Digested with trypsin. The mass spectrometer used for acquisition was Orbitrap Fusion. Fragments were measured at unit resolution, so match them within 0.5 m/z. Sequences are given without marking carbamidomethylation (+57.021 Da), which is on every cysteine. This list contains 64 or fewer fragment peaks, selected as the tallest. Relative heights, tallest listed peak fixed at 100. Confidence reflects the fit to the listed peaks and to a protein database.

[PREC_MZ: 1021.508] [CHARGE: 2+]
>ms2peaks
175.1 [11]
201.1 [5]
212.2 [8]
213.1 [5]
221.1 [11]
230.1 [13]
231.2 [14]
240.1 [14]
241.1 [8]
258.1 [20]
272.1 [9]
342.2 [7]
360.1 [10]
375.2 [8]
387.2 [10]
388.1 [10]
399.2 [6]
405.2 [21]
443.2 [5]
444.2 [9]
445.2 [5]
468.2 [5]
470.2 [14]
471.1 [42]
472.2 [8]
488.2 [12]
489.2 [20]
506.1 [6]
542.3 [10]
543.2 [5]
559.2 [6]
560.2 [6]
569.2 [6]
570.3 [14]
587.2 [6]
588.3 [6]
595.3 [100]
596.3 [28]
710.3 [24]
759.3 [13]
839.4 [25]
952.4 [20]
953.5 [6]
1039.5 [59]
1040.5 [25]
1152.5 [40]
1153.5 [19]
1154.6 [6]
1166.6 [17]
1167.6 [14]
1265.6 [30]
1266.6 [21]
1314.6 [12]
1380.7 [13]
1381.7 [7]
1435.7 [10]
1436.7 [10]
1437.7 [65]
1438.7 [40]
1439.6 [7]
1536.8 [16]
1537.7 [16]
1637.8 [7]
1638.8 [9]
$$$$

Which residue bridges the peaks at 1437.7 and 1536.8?
Here the gap is 99.1, a match for valine (V) with its residue mass of 99.1.

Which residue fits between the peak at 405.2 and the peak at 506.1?
With a residue mass of 101.0, threonine (T) matches the gap of 100.9.

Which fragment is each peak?
ion	m/z
y(1)	175.1
a(2)	230.1
b(2)-H2O	240.1
b(2)	258.1
y(3)	375.2
b(3)-H2O	387.2
b(3)	405.2
b(4)-H2O	488.2
b(4)-NH3	489.2
b(4)	506.1
b(5)-H2O	587.2
b(5)-NH3	588.3
y(5)	595.3
y(5) isotope	596.3
y(6)	710.3
b(7)-H2O	759.3
y(7)	839.4
y(8)	952.4
y(8) isotope	953.5
y(9)	1039.5
y(9) isotope	1040.5
y(10)	1152.5
y(10) isotope	1153.5
y(11)	1265.6
y(11) isotope	1266.6
b(12)-H2O	1314.6
y(12)	1380.7
y(12) isotope	1381.7
y(13)	1437.7
y(13) isotope	1438.7
y(14)	1536.8
y(14) isotope	1537.7
y(15)	1637.8

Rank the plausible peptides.
QEFTVGDLLSLEDGYSIR
Conf.: 0.99